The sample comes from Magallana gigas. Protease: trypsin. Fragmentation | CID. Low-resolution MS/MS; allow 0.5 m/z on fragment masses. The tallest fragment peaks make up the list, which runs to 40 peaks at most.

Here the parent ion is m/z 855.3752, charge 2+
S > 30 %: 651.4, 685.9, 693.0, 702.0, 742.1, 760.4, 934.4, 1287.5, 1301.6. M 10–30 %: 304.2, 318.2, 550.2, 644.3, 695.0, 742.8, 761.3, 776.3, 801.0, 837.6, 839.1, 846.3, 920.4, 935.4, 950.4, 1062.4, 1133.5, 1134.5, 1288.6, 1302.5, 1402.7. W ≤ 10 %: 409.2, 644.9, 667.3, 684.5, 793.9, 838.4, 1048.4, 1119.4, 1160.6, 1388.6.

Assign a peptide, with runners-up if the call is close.
FC(cam)TPAAQC(pam)PIMDER, probability 90%

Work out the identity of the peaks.
y2 +ER 304.2, y4 +MD 550.2, y6 +PI 760.4, y7 +C(pam) 934.4, y8 +Q 1062.4, y9 +A 1133.5, y11 +PA 1301.6, y11++ 651.4, y12 +T 1402.7, y12++ 702.0, b3 +FC(cam)T 409.2, b7 776.3, b8 +C(pam) 950.4, b10 +PI 1160.6, y12-H2O++ 693.0, b12-H2O 1388.6, precursor-H2O++ 846.3, y6 13C 761.3, y7 13C 935.4, y9 13C 1134.5, y11 13C 1302.5

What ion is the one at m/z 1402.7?
The ion y12 gives the peak at m/z 1402.7; it corresponds to the last 12 residues (TPAAQCPIMDER), charge 1+.